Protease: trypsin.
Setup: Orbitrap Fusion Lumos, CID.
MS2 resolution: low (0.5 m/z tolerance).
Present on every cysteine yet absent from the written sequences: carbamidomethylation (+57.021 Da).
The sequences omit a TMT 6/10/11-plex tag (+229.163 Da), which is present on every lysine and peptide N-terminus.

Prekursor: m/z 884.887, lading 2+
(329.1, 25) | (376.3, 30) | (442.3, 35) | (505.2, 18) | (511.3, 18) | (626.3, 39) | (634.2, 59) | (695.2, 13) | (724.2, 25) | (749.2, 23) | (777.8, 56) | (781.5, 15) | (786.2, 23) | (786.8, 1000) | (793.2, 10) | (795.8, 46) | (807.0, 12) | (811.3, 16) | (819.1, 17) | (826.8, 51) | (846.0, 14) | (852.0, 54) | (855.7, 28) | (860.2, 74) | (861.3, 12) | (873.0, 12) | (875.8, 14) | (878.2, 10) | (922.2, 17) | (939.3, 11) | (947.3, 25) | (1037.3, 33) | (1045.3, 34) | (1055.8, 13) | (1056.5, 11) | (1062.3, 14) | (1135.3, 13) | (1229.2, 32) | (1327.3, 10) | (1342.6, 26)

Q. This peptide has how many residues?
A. The peptide is 10 residues long.

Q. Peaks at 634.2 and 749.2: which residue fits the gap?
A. A difference of 115.0 is observed; it matches aspartate (D), residue mass 115.0.

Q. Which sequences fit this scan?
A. VLS(ph)DS(ph)EDEEK [0.99]

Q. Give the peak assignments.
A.
m/z 329.1: b1
m/z 376.3: y1
m/z 442.3: b2
m/z 505.2: y2
m/z 511.3: b3-H3PO4
m/z 626.3: b4-H3PO4
m/z 634.2: y3
m/z 724.2: b4
m/z 749.2: y4
m/z 793.2: b5-H3PO4
m/z 860.2: y5-H2O
m/z 947.3: y6-H3PO4
m/z 1037.3: b7-H3PO4
m/z 1045.3: y6
m/z 1062.3: y7-H3PO4
m/z 1229.2: y8-H3PO4
m/z 1342.6: y9-H3PO4

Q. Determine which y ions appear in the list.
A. y1, y2, y3, y4 and y6.

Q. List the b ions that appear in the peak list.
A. b1, b2 and b4.